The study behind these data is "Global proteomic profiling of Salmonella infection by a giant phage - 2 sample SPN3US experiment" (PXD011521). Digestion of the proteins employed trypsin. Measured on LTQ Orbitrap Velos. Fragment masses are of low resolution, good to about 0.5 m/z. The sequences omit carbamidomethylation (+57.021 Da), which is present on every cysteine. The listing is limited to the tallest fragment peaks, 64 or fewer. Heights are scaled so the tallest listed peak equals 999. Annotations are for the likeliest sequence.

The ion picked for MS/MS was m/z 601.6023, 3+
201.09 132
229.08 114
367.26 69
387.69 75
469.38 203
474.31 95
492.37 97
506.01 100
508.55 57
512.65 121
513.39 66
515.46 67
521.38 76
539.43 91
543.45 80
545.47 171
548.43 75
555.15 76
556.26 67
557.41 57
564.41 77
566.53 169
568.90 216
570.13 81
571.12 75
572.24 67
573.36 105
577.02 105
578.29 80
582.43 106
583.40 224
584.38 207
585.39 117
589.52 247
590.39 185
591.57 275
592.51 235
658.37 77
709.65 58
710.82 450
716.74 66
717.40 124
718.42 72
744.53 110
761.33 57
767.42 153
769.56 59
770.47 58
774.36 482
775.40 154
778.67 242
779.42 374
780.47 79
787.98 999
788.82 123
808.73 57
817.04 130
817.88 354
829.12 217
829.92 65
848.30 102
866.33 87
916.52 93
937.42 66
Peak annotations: 474.31: y4; 717.40: y6; 774.36: y7; 387.69: y7^2+; 937.42: y8; 469.38: y8^2+; 512.65: y9^2+; 548.43: y10^2+; 577.02: y11^2+; 658.37: y12^2+; 744.53: y14^2+; 787.98: y15^2+; 229.08: b2; 866.33: b9; 515.46: b10^2+; 829.12: b16^2+; 539.43: y10-18^2+; 761.33: b8-18; 201.09: a2; 779.42: b8 or b15^2+; 718.42: y6 isotope; 775.40: y7 isotope
Leading candidate: DISN[Deamidated]GYGASYGDQDIVK (confidence 0.95)
Mods: deamidation on N4 | Precursor error: -8.6 ppm | Matched intensity: 42% | Bonds covered: 11 of 16 | Neutral mass: 1801.785 Da